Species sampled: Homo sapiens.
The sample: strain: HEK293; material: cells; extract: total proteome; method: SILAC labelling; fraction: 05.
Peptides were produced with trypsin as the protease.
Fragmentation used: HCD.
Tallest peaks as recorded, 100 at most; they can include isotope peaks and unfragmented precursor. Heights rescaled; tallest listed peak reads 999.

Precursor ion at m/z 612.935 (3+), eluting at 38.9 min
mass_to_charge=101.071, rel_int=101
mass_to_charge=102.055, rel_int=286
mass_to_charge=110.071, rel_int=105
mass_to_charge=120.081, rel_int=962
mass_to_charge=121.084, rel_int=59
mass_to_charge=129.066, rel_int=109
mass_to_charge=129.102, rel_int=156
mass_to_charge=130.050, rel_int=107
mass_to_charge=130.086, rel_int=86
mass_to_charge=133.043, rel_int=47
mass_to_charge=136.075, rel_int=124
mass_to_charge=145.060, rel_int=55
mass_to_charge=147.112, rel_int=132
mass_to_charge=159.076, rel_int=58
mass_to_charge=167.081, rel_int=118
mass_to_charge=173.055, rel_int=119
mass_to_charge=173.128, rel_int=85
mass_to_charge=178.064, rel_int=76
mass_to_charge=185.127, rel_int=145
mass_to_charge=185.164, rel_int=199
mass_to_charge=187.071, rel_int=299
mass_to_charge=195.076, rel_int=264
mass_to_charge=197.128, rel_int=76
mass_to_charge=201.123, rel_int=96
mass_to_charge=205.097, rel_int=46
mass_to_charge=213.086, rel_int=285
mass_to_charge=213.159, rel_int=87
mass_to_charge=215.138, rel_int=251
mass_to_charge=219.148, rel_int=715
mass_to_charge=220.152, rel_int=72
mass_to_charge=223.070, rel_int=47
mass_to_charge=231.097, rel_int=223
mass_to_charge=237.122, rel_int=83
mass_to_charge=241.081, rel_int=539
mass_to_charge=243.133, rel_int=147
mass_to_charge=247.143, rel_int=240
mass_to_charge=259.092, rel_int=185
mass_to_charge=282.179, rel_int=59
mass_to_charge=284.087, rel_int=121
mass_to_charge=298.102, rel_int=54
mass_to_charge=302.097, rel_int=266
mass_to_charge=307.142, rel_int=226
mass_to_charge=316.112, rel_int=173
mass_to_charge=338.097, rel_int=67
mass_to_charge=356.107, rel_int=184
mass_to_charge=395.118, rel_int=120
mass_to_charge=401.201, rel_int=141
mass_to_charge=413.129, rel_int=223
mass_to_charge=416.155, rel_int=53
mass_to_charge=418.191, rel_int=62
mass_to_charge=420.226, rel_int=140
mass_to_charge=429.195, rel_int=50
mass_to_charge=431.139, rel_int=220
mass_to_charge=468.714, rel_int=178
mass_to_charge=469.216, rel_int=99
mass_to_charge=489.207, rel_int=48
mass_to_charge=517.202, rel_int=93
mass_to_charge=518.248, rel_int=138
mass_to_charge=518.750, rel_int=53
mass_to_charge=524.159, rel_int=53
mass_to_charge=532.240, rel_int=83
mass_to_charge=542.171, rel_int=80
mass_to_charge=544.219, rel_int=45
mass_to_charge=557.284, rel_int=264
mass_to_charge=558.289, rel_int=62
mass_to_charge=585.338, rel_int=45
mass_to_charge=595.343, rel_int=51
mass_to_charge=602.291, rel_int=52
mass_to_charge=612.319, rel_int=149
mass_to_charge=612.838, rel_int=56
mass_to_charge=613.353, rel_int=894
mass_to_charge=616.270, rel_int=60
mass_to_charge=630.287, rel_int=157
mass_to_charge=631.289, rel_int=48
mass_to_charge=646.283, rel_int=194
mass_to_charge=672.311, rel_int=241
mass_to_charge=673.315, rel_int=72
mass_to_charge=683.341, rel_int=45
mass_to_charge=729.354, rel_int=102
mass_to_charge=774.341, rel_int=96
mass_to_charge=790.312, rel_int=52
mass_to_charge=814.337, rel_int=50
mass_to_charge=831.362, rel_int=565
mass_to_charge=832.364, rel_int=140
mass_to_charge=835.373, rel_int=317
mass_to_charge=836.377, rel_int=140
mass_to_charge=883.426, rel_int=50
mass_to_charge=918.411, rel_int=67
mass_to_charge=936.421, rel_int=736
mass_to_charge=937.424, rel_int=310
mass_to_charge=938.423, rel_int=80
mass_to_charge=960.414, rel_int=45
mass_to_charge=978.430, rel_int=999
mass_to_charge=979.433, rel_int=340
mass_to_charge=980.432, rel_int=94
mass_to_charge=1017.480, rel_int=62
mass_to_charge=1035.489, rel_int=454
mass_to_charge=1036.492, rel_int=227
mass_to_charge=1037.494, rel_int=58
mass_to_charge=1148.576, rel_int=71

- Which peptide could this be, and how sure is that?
  - EEDGEEIVTYDHLC(+57.02)K [99%]

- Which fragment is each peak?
  102.055 -> a1, 110.071 -> imm H, 129.102 -> y1-18, 130.086 -> y1-17, 133.043 -> imm C(cam), 136.075 -> imm Y, 147.112 -> y1, 231.097 -> a2, 241.081 -> b2-18, 259.092 -> b2, 284.087 -> int(EDG-18), 298.102 -> int(GEE-18), 302.097 -> int(EDG), 307.142 -> y2, 316.112 -> int(GEE), 356.107 -> b3-18, 413.129 -> b4-18, 416.155 -> int(YDH), 418.191 -> y6^2, 420.226 -> y3, 429.195 -> int(GEEI), 431.139 -> b4, 468.714 -> y7^2, 469.216 -> y7^2+i, 517.202 -> int(TYDH), 518.248 -> y8^2, 518.750 -> y8^2+i, 542.171 -> b5-18, 557.284 -> y4, 558.289 -> y4+i, 672.311 -> y5, 673.315 -> y5+i, 835.373 -> y6, 836.377 -> y6+i, 918.411 -> y7-18, 936.421 -> y7, 937.424 -> y7+i, 938.423 -> y7+2i, 1017.480 -> y8-18, 1035.489 -> y8, 1036.492 -> y8+i, 1037.494 -> y8+2i, 1148.576 -> y9

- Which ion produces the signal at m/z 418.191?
  The signal at m/z 418.191 corresponds to y6^2, namely the last 6 residues (YDHLCK), charge 2+.

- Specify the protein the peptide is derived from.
  Protein Churchill (CHURC1, Q8WUH1), residues 48 to 62.